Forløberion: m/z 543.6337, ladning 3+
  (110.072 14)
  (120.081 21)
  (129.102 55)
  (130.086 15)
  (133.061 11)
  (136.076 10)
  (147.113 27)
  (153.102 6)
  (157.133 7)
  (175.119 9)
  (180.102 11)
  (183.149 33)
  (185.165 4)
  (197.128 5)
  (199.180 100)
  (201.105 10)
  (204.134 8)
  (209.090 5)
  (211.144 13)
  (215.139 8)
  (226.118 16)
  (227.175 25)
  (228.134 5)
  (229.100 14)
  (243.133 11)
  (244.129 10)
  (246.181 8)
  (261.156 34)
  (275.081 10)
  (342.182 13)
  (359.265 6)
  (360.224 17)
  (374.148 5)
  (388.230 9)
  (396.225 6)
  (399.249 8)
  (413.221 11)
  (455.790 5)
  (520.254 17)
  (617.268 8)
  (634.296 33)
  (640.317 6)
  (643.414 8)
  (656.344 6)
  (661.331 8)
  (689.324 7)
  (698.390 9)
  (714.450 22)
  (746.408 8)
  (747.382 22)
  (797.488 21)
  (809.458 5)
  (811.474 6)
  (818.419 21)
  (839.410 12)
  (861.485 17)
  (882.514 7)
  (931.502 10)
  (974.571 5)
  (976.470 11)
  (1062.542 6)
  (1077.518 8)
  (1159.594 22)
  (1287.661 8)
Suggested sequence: LIDKPMLALNC(cam)VGGK, probability 0.99
Modified residues: carbamidomethylation on C11
Formula: C71H125N19O20S2
Calculated mass: 1627.8790 Da
Precursor mass error: +0.2 ppm
Share of listed intensity explained: 58%
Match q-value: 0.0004
Observed mass: 1627.879 Da
Residues whose order the peaks leave open: D3-K4
Peaks accounted for:
199.18: a(2)
129.10: y(1)-H2O
261.16: y(3)
634.30: y(6)
147.11: y(1)
227.18: b(2)
1159.59: y(11)
747.38: y(7)
818.42: y(8)
520.25: y(5)
360.22: y(4)
130.09: y(1)-NH3
229.10: int PM
342.18: int PML
413.22: int PMLA
931.50: y(9)
244.13: y(3)-NH3
201.11: int PM-CO
275.08: int NC(cam)
698.39: b(6)
204.13: y(2)
617.27: y(6)-NH3
882.51: b(8)
811.47: b(7)
1062.54: y(10)
374.15: int NC(cam)V
228.13: int LN

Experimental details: The study covers Spodoptera frugiperda and Trichoplusia ni. The sample: strain: Sf21; material: cells; extract: tryptic peptides, high pH reversed-phase prefractionated; method: MaxQuant Andromeda peak list, HCD FTMS. Protease for the digest: trypsin. Processing: isotope clusters collapsed and converted to charge 1; other peaks left as measured.